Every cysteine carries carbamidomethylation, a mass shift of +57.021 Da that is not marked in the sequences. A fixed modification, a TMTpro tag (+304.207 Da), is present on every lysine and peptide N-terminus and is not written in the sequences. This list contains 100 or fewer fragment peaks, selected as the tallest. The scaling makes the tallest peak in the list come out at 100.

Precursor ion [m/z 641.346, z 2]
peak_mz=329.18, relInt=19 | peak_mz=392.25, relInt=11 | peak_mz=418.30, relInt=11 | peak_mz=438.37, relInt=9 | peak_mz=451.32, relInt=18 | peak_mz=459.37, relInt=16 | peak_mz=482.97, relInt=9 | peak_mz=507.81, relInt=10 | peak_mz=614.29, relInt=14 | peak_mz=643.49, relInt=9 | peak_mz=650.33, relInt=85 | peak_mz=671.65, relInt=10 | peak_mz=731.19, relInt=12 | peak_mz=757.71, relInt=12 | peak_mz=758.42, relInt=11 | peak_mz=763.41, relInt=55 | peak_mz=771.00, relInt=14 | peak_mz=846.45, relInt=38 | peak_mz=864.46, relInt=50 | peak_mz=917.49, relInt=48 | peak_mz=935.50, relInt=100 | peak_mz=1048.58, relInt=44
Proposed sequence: SEEITALTN
Probability correct: 0.99
PTMs: only the fixed ones | Chemical formula: C48[13C]7H93N11[15N]2O21 | Explained intensity: 74% | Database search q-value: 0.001 | Neutral mass: 1280.677 Da
Ions assigned: y3-H2O (329.18) | b1 (392.25) | b3 (650.33) | b4 (763.41) | b5-H2O (846.45) | b5 (864.46) | b6-H2O (917.49) | b6 (935.50) | b7 (1048.58)

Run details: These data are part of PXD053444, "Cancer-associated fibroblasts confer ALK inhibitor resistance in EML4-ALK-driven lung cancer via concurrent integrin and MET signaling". The sample material stems from Homo sapiens. The protease here was trypsin. Instrument | Q Exactive.